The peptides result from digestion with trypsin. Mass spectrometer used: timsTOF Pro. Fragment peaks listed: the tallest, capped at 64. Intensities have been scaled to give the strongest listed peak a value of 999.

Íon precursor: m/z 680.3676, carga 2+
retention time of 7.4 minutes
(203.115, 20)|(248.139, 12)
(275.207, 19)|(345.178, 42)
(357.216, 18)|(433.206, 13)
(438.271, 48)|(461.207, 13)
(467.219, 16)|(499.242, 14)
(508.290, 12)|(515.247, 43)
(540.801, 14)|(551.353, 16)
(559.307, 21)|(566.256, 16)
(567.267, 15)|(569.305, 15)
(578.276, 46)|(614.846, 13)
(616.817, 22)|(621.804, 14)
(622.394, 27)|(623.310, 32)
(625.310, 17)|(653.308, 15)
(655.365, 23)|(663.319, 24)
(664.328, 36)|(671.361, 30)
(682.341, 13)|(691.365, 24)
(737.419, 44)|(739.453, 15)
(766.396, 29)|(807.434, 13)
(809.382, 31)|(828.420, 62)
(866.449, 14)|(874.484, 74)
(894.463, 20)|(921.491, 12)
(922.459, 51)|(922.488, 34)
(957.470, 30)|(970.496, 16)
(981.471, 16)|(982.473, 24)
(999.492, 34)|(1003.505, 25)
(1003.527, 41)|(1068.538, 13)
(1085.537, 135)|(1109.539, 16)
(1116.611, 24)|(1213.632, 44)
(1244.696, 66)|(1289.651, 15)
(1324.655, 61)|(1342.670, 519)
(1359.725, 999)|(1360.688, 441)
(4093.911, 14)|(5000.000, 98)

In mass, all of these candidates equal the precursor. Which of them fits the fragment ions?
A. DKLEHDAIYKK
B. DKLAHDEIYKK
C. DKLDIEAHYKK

Answer: A, DKLEHDAIYKK. The matched b and y ions number 15 for A, 11 for B and 9 for C.

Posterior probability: 0.99
Assigned peaks:
- y2, 275.207
- b3, 357.216
- y3, 438.271
- y4, 551.353
- y5, 622.394
- b5, 623.310
- precursor-H2O++, 671.361
- y6, 737.419
- b7, 809.382
- y7, 874.484
- b8, 922.459
- y8, 1003.527
- b9, 1085.537
- y9, 1116.611
- b10, 1213.632
- y10, 1244.696
- precursor, 1359.725